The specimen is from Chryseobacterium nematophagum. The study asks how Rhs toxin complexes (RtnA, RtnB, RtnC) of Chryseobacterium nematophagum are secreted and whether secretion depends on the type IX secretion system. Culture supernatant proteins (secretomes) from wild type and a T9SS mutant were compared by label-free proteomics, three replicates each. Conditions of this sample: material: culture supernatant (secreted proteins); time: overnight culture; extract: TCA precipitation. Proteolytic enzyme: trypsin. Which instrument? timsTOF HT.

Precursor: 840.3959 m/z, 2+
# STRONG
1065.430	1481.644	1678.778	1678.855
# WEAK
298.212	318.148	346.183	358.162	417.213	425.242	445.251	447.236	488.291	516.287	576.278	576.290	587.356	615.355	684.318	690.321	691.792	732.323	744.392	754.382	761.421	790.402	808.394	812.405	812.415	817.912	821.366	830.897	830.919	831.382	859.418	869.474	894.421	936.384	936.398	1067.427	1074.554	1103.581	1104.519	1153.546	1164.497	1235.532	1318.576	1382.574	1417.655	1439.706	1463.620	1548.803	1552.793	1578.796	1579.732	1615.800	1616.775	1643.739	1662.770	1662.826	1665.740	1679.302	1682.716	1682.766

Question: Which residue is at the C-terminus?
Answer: Residue: lysine (K).

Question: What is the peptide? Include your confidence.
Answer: VVVM(+15.99)AVEDMNEWNK (very high, 99%)

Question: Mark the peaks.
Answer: 298.212 b3 | 318.148 int(VM(+15.99)A) | 445.251 b4 | 447.236 y3 | 488.291 a5 | 516.287 b5 | 576.278 y4 | 587.356 a6 | 615.355 b6 | 690.321 y5 | 691.792 y11^2 | 732.323 y12-H2O^2 | 744.392 b7 | 808.394 precursor-CH4SO^2 | 821.366 y6 | 831.382 precursor-H2O^2 | 859.418 b8 | 936.384 y7 | 1065.430 y8 | 1104.519 b10 | 1164.497 y9 | 1235.532 y10 | 1318.576 y11-CH4SO | 1382.574 y11 | 1463.620 y12-H2O | 1481.644 y12